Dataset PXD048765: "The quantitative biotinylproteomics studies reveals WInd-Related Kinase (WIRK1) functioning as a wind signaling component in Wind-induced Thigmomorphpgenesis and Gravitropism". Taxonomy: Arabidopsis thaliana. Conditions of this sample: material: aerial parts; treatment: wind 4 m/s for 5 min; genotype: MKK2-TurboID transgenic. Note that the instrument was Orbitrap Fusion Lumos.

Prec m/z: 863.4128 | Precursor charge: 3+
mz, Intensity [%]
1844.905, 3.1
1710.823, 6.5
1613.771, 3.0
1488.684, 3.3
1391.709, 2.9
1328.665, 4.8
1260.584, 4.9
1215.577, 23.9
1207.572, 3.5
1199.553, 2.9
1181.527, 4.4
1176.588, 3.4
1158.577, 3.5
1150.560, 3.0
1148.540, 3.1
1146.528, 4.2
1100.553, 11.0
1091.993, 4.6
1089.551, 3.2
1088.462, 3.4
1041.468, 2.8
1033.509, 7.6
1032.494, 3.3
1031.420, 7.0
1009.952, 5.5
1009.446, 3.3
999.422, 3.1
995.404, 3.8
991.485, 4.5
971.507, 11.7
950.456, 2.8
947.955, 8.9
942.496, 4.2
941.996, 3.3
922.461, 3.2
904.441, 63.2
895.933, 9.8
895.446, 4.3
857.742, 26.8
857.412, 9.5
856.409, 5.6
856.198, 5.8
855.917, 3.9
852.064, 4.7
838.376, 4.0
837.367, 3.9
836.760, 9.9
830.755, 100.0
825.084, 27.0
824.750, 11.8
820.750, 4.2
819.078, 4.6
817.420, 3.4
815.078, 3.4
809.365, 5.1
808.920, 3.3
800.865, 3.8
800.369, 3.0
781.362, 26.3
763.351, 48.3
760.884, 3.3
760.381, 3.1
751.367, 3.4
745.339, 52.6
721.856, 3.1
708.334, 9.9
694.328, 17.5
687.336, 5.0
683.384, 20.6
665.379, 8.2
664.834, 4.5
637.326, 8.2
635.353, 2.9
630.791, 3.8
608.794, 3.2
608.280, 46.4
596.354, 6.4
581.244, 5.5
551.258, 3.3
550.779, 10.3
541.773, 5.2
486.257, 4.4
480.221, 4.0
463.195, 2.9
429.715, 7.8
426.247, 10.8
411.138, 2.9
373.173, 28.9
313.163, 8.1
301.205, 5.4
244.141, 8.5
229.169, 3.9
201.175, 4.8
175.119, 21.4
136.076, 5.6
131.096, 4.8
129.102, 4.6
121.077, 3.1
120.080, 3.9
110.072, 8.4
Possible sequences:
* RSS[Phospho]LGLSPPGNNLDELLHGNFDR (fair, 80%)
* RS[Phospho]SLGLSPPGNNLDELLHGNFDR (speculative, 20%)
Protein's organism: Arabidopsis thaliana; Observed mass: 2587.217 Da
Fragment ions (first sequence):
imm H: 110.072
imm F: 120.080
y1: 175.119
b2: 244.141
b3-H3PO4: 313.163
y6 2+: 373.173
b3: 411.138
b4-H3PO4: 426.247
y7 2+: 429.715
int(PPGNN): 480.221
y8 2+: 486.257
y9-H2O 2+: 541.773
y9 2+: 550.779
y4: 551.258
b5: 581.244
b6-H3PO4: 596.354
y5: 608.280
b12 2+: 630.791
y11 2+: 664.834
b7-H3PO4: 683.384
b13 2+: 687.336
b6: 694.328
y12 2+: 721.856
y6: 745.339
b15-H3PO4 2+: 760.381
b15-H3PO4 2+ isotope: 760.884
b7-H2O: 763.351
b7: 781.362
b15-H2O 2+: 800.369
b15-H2O 2+ isotope: 800.865
b15 2+: 809.365
prec-H3PO4 3+: 830.755
y15 2+: 855.917
y15 2+ isotope: 856.409
prec-H2O 3+: 857.412
prec-NH3 3+: 857.742
y16-NH3 2+: 895.933
y16 2+: 904.441
b17 2+: 922.461
b18-H3PO4 2+: 941.996
b18-H3PO4 2+ isotope: 942.496
y17 2+: 947.955
y8: 971.507
b10: 1032.494
y20 2+: 1089.551
y9: 1100.553
b11: 1146.528
b22-H3PO4 2+: 1158.577
b22 2+: 1207.572
y10: 1215.577
b12: 1260.584
y11: 1328.665
b14: 1488.684
y14: 1613.771
y15: 1710.823